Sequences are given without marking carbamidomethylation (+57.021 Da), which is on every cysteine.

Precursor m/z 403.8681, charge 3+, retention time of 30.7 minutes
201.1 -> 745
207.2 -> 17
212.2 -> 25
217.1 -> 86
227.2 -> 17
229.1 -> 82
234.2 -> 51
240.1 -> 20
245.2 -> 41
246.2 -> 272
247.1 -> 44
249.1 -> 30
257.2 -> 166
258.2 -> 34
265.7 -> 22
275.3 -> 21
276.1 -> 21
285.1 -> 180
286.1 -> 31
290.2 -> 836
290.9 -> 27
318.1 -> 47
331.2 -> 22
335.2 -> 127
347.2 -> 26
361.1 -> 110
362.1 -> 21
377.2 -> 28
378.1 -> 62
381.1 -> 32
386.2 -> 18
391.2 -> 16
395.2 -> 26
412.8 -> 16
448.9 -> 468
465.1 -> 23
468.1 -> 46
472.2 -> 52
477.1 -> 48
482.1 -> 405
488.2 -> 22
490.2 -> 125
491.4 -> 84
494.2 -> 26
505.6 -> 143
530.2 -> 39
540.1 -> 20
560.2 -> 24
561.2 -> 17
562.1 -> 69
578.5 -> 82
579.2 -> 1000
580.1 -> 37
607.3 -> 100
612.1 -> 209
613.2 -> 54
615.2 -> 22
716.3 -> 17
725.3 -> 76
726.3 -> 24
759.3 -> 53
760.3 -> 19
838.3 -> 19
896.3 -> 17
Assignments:
ion	m/z
y2-NH3	217.1
y2	234.2
b2-H2O	240.1
y9³⁺	361.1
b3-H2O	377.2
b3-NH3	378.1
y3	381.1
b3	395.2
b4	494.2
y5	615.2
y6	716.3
Rank 1: QEHVTFSFSK
How sure: strong, 90%
Molecular formula: C55H80N14O17 | Precursor error: -0.1 ppm | Bond coverage: 6 of 9 | Protein match: Plipastatin synthase subunit D (ppsD, P94459) | Position in protein: 225-234 | Organism: Bacillus subtilis | Residues whose order the peaks leave open: E2-H3, F6-S7, S9-K10

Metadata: Species of origin: Bacillus subtilis subsp. subtilis NCIB 3610 = ATCC 6051 = DSM 10. Recorded for this sample: strain: NCIB 3610; material: pellicle biofilm cells; time: 32 h. Protease used: trypsin. MS/MS fragmentation: HCD. Fragments were measured at unit resolution, so match them within 0.5 m/z.